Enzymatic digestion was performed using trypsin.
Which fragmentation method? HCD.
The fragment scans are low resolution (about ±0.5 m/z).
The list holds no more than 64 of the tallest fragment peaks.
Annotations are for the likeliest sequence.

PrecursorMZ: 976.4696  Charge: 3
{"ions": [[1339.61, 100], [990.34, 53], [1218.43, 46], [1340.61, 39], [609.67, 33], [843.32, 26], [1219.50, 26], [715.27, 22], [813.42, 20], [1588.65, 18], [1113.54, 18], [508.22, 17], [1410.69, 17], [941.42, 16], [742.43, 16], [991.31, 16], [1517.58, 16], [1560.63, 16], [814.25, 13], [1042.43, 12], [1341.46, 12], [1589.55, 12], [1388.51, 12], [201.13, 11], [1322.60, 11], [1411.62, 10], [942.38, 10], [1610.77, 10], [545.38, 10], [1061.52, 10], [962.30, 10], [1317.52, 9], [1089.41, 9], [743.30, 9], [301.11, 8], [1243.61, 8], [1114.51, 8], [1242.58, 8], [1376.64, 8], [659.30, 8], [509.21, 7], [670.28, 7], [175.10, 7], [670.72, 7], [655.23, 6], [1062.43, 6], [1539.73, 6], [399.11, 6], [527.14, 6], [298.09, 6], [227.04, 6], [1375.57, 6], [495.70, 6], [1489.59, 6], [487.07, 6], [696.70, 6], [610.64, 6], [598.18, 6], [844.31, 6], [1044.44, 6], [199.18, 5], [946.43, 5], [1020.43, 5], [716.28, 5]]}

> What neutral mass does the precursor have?
Applying (m/z − 1.00728) × 3 yields 2926.387 Da.

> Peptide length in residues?
26 residues in total.

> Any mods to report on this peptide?
No, none.

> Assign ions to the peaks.
y(1) 175.10; y(4) 508.22; y(5) 655.23; y(6) 742.43; y(7) 813.42; y(8) 941.42; y(9) 1042.43; y(10) 1113.54; y(11) 1242.58; y(12) 1339.61; y(12)²⁺ 670.28; y(13) 1410.69; y(14) 1539.73; y(15) 1610.77; b(5)²⁺ 301.11; b(6) 715.27; b(7) 843.32; b(8) 990.34; b(8)²⁺ 495.70; b(9) 1089.41; b(9)²⁺ 545.38; b(10) 1218.43; b(10)²⁺ 609.67; b(11) 1317.52; b(11)²⁺ 659.30; b(12) 1388.51; b(13) 1517.58; b(14) 1588.65; y(13)-H2O²⁺ 696.70; a(8) 962.30; a(9) 1061.52; y(12)-NH3 or y(24)²⁺ 1322.60; y(4) isotope 509.21; b(6) isotope 716.28; y(6) isotope 743.30; y(7) isotope 814.25; b(7) isotope 844.31; y(8) isotope 942.38; b(8) isotope 991.31; y(10) isotope 1114.51; b(10) isotope 1219.50; y(12) isotope 1340.61; y(13) isotope 1411.62; b(14) isotope 1589.55

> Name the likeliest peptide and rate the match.
RQEGEDQFVEVAEAPEATQASFPVHR
Confidence in the match: confident

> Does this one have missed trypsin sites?
Number missed: 1, directly after R1.